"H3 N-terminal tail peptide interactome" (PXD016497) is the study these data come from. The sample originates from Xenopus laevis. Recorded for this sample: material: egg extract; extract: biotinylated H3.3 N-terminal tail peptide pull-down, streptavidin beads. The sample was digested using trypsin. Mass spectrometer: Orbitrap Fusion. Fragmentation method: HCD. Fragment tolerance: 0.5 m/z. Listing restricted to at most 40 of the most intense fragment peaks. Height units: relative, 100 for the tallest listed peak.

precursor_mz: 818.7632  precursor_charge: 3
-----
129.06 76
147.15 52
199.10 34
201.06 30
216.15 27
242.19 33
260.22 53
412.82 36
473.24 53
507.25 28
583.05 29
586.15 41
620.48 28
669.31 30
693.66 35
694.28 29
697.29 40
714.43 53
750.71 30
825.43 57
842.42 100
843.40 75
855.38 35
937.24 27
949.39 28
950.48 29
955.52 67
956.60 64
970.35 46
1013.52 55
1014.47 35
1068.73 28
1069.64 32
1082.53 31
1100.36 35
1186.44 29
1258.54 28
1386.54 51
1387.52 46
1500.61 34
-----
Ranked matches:
1. KPATVGN[+0.9840]GEDESAELIQQINVLK: fairly high
Mods: deamidation on N7
Elemental formula: C105H176N28O39
Calculated mass: 2453.2649 Da
Error: +1.1 ppm
Explained intensity: 57%
Backbone bonds with an ion: 12 of 22
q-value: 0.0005
Neutral mass: 2453.268 Da
Peak annotations: 147.15 [y1], 260.22 [y2], 473.24 [y4], 586.15 [y5], 714.43 [y6], 842.42 [y7], 955.52 [y8], 1068.73 [y9], 669.31 [b7], 855.38 [b9], 970.35 [b10], 1186.44 [b12], 1386.54 [b14], 693.66 [b14(2+)], 750.71 [b15(2+)], 129.06 [y1-H2O], 242.19 [y2-H2O], 825.43 [y7-NH3], 620.48 [b13-H2O(2+)], 1387.52 [b14 13C]